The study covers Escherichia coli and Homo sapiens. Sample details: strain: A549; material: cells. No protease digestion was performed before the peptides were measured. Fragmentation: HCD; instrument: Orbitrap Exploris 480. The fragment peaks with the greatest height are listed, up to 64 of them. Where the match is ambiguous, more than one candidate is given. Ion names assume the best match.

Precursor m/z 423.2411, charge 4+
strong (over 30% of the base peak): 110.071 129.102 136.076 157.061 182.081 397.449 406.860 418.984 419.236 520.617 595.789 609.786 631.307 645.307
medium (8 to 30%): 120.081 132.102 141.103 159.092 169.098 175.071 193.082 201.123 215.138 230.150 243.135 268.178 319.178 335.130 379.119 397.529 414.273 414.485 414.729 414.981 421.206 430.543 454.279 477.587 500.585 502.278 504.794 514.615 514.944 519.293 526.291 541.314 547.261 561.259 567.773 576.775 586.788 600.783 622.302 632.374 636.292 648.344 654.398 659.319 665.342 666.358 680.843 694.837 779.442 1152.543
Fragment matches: 132.102: y1 +L; 632.374: y5; 779.442: y6 +F; 454.279: y7^2 +K; 504.794: y8^2 +T; 477.587: b11^3; 268.178: b2-NH3; 502.278: b4-NH3; 665.342: b5-NH3; 418.984: precursor-NH3^4; 120.081: imm F; 136.076: imm Y; 419.236: precursor-NH3^4 iso1
First choice: KRFSYTKFSREKL (99%)
PTMs: none
Formula: C78H124N22O20
Theoretical neutral mass: 1688.9362 Da
Explained intensity: 18%
Bonds covered: 6 of 12
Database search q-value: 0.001
Species: Homo sapiens
Neutral mass: 1688.935 Da